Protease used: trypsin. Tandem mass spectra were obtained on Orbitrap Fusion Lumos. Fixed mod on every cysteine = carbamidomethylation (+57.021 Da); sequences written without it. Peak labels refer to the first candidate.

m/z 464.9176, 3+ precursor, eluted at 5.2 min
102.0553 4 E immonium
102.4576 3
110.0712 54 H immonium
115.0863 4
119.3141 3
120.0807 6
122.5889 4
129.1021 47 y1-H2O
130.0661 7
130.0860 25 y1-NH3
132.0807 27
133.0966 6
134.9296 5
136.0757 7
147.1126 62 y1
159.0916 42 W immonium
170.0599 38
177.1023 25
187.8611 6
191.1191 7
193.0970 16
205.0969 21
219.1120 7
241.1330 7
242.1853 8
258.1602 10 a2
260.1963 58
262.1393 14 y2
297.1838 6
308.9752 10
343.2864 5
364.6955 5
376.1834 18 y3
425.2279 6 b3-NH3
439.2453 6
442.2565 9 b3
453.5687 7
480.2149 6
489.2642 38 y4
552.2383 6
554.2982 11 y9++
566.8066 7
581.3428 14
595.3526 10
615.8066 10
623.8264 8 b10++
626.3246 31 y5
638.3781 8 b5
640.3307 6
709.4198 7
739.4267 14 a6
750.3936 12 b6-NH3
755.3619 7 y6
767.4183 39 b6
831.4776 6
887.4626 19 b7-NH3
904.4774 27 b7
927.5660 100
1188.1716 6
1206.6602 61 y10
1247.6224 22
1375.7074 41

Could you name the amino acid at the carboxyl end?
K (lysine).

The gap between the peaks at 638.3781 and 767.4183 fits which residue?
The gap comes to 129.0402. The residue that fits is glutamate (E), residue mass 129.0426.

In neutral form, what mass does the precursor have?
1391.731 Da, i.e. (m/z − 1.00728) × 3.

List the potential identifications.
WVRPVEHLNDK - secure